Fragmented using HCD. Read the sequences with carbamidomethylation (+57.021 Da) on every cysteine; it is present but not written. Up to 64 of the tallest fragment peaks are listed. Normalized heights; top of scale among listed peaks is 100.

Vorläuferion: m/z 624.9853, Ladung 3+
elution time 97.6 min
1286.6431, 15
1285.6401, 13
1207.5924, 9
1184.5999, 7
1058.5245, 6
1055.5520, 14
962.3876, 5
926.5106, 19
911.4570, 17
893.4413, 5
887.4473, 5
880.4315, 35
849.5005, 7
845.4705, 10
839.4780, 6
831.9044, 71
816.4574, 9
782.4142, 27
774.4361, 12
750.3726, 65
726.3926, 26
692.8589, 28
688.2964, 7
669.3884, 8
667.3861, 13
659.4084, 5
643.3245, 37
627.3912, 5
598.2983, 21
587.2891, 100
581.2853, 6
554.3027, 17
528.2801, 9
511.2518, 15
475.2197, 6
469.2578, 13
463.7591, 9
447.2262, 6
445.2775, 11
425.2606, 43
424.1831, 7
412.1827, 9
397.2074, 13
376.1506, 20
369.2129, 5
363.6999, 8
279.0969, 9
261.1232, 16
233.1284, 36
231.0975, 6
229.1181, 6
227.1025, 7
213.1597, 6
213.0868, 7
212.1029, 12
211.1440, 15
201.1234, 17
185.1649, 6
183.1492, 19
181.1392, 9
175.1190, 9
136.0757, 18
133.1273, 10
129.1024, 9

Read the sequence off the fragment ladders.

From precursor m/z 624.9853 and charge 3+, the neutral mass comes to 1871.934 Da.

y series | from C-terminus | start H2O + H+ (19.018):
y1 175.1190: +156.1012 = R
y3 469.2578: +294.1388 = maybe F + F
y4 598.2983: +129.0405 = E
y5 726.3926: +128.0943 = K
y6 839.4780: +113.0854 = L/I
y7 926.5106: +87.0326 = S
y8 1055.5520: +129.0414 = E
y9 1184.5999: +129.0479 = E
y10 1285.6401: +101.0402 = T
Step from the final y ion to the whole peptide (MH+): 587.30 = a gap, not read here

Reading, N- to C-terminus: {587.30}TEESLKE{294.1388}R (unresolved stretches are given as masses). Any L could be I.

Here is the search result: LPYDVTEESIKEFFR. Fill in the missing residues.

587.30 = LPYDV (calculated 587.296)
294.1388 = FF (calculated 294.137)
Calculated mass 1871.931 Da; observed 1871.934 Da.

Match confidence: 0.99
What each peak is: 175.12 is y1 | 469.26 is y3 | 598.30 is y4 | 726.39 is y5 | 363.70 is y5^2 | 839.48 is y6 | 926.51 is y7 | 463.76 is y7^2 | 1055.55 is y8 | 528.28 is y8^2 | 1184.60 is y9 | 1285.64 is y10 | 643.32 is y10^2 | 692.86 is y11^2 | 750.37 is y12^2 | 831.90 is y13^2 | 880.43 is y14^2 | 587.29 is y14^3 | 211.14 is b2 | 183.15 is a2 | 201.12 is int VT | 213.09 is int TE-18 | 231.10 is int TE | 233.13 is int PY-28 | 261.12 is int PY | 279.10 is int YD | 376.15 is int PYD | 475.22 is int PYDV | 136.08 is imm Y | 1286.64 is y10 isotope